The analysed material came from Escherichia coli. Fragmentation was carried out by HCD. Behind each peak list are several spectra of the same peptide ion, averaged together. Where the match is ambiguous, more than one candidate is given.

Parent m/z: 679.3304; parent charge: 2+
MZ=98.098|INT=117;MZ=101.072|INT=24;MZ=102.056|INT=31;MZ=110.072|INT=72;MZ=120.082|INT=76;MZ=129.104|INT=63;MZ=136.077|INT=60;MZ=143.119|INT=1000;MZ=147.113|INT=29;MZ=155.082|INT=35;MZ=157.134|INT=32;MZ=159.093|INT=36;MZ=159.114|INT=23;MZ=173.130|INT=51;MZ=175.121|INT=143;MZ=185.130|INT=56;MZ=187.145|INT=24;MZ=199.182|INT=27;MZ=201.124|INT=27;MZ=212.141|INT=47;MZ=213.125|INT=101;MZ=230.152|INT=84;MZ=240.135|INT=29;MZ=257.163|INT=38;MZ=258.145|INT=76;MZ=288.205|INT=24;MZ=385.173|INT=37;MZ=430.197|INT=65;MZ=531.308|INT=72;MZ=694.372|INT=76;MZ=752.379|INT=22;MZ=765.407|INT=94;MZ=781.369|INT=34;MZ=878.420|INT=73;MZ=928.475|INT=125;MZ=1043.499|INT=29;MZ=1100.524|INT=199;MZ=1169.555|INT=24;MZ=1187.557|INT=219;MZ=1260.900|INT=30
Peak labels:
- Imm-Y, 136.077
- a1, 143.119
- Imm-W, 159.093
- y1, 175.121
- a2, 230.152
- b2-H2O, 240.135
- b2, 258.145
- y2, 288.205
- b4, 430.197
- y4, 531.308
- y5, 694.372
- y6, 765.407
- y7, 928.475
- y8, 1043.499
- y9, 1100.524
- y10-H2O, 1169.555
- y10, 1187.557
Best match: [+57.0215]-ISGDYAYGWLR - 99%
Modifications: carbamidomethylation on the N-terminus | Elemental formula: C63H88N16O18 | Calculated monoisotopic mass: 1356.6463 Da | Share of listed intensity explained: 69% | Cleavages seen: 9 of 10 | Source protein: Peptide chain release factor RF2 (prfB, P07012) | Location: 183-193 | Taxon: Escherichia coli